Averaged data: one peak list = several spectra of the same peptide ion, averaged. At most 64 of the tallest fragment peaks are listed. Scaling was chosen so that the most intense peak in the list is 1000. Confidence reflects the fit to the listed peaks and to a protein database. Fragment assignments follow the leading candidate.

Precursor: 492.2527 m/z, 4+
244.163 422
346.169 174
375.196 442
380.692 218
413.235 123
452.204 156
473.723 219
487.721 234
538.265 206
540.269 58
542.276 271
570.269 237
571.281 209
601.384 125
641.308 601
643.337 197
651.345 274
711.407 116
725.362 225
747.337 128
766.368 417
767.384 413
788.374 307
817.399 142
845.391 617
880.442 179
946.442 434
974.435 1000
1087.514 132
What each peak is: 244.163 [y2] | 375.196 [y3] | 413.235 [a3] | 487.721 [b8++] | 538.265 [y4] | 542.276 [a4] | 570.269 [b4] | 641.308 [b5] | 651.345 [y5] | 766.368 [y6] | 767.384 [y6 13C] | 788.374 [b6] | 817.399 [a7] | 845.391 [b7] | 946.442 [a8] | 974.435 [b8] | 1087.514 [b9]
Best candidate: RHFEAFGEILDLYMPK
ID confidence: firm
Other possibilities: none
Molecular formula: C92H136N22O24S
Theoretical neutral mass: 1964.9819 Da
Explained intensity: 76%
Cleavages seen: 11 of 15
Order not shown by the fragments: R1-E4, P15-K16

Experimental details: Source organism: Zea mays. Fragmentation method: CID.